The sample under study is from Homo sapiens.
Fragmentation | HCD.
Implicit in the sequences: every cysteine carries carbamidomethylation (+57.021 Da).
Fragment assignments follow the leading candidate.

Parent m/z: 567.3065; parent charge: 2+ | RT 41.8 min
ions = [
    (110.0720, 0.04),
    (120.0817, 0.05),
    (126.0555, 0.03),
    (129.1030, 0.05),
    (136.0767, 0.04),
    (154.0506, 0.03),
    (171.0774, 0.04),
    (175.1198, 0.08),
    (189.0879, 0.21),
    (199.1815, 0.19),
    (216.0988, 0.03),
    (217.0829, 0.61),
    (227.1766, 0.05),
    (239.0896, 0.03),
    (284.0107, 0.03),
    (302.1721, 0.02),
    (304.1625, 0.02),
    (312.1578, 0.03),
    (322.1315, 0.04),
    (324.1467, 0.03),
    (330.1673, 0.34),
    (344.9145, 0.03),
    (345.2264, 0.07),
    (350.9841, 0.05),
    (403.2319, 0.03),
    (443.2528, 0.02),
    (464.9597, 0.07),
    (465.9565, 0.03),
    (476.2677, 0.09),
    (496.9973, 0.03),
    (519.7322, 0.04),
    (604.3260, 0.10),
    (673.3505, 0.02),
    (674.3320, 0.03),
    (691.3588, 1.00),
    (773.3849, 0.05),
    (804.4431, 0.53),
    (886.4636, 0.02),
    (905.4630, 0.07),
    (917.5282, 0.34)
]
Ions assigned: 175.1198 y1, 189.0879 a2, 199.1815 internal LI-CO, 216.0988 internal SQ, 217.0829 b2, 227.1766 internal LI, 302.1721 a3, 312.1578 b3-H2O, 330.1673 b3, 345.2264 y3, 443.2528 b4, 476.2677 y4, 604.3260 y5, 673.3505 y6-H2O, 674.3320 y6-NH3, 691.3588 y6, 804.4431 y7, 917.5282 y8
First choice: SQ[Deamidated]LISQMGIR, very strong, 99%
Mods: deamidation on Q2 | Chemical formula: C47H84N14O16S | Monoisotopic mass: 1132.5910 Da | Precursor error: +6.5 ppm | Explained intensity: 82% | From protein: TOX high mobility group box family member 2 (TOX2, Q96NM4) | Location: 183-192 | Species: Homo sapiens | Residues the ladder does not order: S1-Q2, G8-I9